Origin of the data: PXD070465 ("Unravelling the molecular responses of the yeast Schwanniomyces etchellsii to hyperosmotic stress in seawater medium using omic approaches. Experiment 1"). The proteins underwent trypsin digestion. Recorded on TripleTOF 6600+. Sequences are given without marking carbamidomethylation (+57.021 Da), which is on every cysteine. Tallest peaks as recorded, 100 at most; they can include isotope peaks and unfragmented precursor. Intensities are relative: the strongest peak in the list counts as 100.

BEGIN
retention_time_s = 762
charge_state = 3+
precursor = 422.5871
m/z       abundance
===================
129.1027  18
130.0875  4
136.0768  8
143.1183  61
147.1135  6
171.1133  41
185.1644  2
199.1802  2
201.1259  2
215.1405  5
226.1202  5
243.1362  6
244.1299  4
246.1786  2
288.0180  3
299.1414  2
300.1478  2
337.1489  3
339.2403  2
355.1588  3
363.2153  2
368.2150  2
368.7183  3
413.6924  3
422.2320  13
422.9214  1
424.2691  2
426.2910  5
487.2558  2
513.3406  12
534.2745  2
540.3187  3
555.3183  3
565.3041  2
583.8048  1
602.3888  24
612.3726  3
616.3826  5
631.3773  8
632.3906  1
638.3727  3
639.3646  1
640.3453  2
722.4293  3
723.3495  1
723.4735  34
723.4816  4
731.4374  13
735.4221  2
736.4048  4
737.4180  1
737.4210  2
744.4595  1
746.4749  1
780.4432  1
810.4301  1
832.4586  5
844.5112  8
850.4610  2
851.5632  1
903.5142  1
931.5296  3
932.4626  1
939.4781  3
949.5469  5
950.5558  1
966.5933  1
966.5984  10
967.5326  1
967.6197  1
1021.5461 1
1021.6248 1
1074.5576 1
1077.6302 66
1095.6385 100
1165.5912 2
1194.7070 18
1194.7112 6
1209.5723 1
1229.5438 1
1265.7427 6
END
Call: AVEDKPIGPLVK
P(correct): 0.99
Formula: C58H100N14O17
Theoretical neutral mass: 1264.7391 Da
Backbone bonds with an ion: 9 of 11
Residues whose order the peaks leave open: P6-I7, P9-L10
Interpreted peaks: 147.1135: y1, 246.1786: y2, 513.3406: y5, 723.4735: y7, 851.5632: y8, 426.2910: y8++, 966.5984: y9, 1095.6385: y10, 1194.7112: y11, 171.1133: b2, 810.4301: b8, 129.1027: y1-H2O, 130.0875: y1-NH3, 1077.6302: y10-H2O, 143.1183: a2, 1265.7427: precursor, 244.1299: internal DK, 339.2403: internal KPI